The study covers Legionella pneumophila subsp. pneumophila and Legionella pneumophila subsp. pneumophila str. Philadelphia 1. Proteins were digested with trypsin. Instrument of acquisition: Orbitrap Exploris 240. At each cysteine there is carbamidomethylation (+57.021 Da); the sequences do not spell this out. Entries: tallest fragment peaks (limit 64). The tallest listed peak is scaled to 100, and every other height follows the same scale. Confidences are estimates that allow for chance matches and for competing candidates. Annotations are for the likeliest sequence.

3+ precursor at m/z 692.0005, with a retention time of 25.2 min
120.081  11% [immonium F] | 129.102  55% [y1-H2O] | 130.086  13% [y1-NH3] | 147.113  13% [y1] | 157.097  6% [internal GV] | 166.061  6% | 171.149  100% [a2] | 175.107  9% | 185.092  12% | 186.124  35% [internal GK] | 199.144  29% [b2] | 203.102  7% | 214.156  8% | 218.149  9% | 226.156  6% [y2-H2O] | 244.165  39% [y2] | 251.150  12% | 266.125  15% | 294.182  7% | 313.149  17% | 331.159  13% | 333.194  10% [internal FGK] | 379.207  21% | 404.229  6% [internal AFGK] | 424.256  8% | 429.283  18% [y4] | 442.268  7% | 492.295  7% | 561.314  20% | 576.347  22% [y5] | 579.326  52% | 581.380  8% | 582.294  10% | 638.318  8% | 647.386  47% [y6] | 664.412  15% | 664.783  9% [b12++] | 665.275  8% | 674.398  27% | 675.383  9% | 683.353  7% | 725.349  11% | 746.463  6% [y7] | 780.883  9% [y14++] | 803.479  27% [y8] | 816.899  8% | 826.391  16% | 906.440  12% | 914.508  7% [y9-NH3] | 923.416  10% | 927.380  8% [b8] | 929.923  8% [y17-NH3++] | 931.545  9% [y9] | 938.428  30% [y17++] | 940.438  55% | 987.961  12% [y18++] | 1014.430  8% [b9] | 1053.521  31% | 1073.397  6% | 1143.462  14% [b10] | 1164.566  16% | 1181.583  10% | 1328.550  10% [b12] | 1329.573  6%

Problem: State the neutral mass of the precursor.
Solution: M = (m/z − 1.00728) × 3 = 2072.980 Da.

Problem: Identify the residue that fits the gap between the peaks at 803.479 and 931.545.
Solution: The spacing of 128.066 matches glutamine (Q), whose residue mass is 128.059.

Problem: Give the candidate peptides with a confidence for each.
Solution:
1. VVDEAHEM[+15.9949]SEQGVAFGKPK	98%

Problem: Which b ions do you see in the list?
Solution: b2, b8, b9, b10 and b12.

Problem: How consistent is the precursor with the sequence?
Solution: Expected m/z 692.0018; deviation -1.9 ppm.